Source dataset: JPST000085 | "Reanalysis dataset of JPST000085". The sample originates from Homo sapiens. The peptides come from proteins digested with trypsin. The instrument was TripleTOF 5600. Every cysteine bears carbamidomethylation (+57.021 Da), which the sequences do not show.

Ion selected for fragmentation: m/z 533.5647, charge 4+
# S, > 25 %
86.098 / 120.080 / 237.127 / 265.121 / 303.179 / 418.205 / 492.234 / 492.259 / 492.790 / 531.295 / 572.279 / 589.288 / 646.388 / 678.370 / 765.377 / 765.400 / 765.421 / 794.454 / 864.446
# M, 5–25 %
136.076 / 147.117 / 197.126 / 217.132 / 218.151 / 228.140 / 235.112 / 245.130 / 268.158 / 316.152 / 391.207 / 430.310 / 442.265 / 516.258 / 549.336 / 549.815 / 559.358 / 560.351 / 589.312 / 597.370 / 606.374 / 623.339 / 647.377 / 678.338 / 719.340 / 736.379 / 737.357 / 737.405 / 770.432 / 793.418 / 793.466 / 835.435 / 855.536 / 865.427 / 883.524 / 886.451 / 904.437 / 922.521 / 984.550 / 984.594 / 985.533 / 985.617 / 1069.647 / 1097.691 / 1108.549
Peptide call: LTALGRPQFLLQFSEVLAK (90%)
Molecular formula: C100H163N25O26; Calculated mass: 2130.2201 Da; Intensity explained: 21%; Bonds covered: 8 of 18; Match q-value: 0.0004; Protein match: Proline dehydrogenase 1, mitochondrial (PRODH, O43272); Organism: Homo sapiens; Measured neutral mass: 2130.230 Da; Stretches of unproven order: L1-F9, L11-Q12, V16-L17
Ion assignments:
147.117: y1
218.151: y2
430.310: y4
559.358: y5
646.388: y6
793.466: y7
984.594: b9
492.790: b9(2+)
549.336: b10(2+)
597.370: b11-NH3(2+)
984.550: b18-NH3(2+)
86.098: immonium L/I
120.080: immonium F